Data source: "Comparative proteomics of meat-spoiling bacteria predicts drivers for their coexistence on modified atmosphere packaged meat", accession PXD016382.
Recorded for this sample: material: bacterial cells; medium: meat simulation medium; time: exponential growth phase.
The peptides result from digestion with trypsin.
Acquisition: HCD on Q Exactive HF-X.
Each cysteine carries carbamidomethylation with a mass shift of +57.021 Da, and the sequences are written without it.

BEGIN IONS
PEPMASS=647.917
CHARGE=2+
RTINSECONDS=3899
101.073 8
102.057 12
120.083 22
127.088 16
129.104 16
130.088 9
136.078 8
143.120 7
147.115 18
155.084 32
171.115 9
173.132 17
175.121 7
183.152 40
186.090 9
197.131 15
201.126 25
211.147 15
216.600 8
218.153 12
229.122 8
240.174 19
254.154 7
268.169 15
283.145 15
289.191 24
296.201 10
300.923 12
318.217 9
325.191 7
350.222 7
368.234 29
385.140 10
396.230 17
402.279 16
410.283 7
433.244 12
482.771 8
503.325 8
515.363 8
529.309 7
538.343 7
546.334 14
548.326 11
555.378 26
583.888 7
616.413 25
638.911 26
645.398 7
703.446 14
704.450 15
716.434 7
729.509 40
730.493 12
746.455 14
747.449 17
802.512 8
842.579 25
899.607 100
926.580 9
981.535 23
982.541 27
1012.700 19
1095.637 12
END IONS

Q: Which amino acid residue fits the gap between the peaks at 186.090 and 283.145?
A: The interval measures 97.055 and matches proline (P), residue mass 97.053.

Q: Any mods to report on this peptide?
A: No, none.

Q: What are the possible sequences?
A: GAGPIGLLTIIAAK
Assignment confidence: 99%
Lower-ranked matches: none close

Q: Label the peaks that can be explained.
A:
  147.115 y1
  218.153 y2
  289.191 y3
  402.279 y4
  515.363 y5
  616.413 y6
  842.579 y8
  899.607 y9
  1012.700 y10
  555.378 y11++
  583.888 y12++
  186.090 b3
  283.145 b4
  396.230 b5
  129.104 y1-H2O
  130.088 y1-NH3
  201.126 y2-NH3
  548.326 b7-H2O
  101.073 a2
  368.234 a5
  638.911 parent-H2O++
  268.169 int(GPI)
  325.191 int(GPIG)

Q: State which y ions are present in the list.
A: y1, y2, y3, y4, y5, y6, y8, y9, y10, y11 and y12.

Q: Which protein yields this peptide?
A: Butanediol dehydrogenase (bdhA, A0A1D2L4Z9, Brochothrix thermosphacta), residues 175 to 188.

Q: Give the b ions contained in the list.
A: b3, b4 and b5.